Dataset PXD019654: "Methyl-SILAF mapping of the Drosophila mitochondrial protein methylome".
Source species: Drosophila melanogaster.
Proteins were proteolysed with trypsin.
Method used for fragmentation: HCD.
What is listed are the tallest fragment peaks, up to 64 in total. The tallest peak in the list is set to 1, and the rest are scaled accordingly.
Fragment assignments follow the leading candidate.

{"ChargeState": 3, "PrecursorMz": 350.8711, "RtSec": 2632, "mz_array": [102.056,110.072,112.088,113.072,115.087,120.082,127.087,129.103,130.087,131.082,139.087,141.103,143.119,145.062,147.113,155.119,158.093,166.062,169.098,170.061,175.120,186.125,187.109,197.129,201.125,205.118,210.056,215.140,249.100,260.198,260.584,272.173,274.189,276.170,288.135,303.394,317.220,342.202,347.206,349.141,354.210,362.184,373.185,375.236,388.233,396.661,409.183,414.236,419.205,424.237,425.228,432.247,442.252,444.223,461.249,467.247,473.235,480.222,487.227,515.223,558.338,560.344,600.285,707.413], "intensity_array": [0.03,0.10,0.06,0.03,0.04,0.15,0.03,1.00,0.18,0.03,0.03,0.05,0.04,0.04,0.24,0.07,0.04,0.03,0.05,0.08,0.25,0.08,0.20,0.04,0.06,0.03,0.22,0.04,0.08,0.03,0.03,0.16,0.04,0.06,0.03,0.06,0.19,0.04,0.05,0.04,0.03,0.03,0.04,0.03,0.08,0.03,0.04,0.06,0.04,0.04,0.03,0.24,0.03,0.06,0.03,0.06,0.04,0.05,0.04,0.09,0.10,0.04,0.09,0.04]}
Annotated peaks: y1+ +K (147.113); y2+ +L (260.198); y3+ +G (317.220); y4+ +N(deam) (432.247); y5+ +K (560.344); y6+ +F (707.413); y6++ (354.210); b2+ +GK (186.125); y1-H2O+ (129.103); y1-NH3+ (130.087); y4-H2O+ (414.236); y8-H2O++ (424.237); b2-NH3+ (169.098); b3-H2O++ (113.072); imm F (120.082)
Best match: GKGTFKN(deam)GLK
How sure: 0.99
Next best: none found
PTMs: deamidation on N7 | Calculated mass: 1049.5869 Da | Measured neutral mass: 1049.591 Da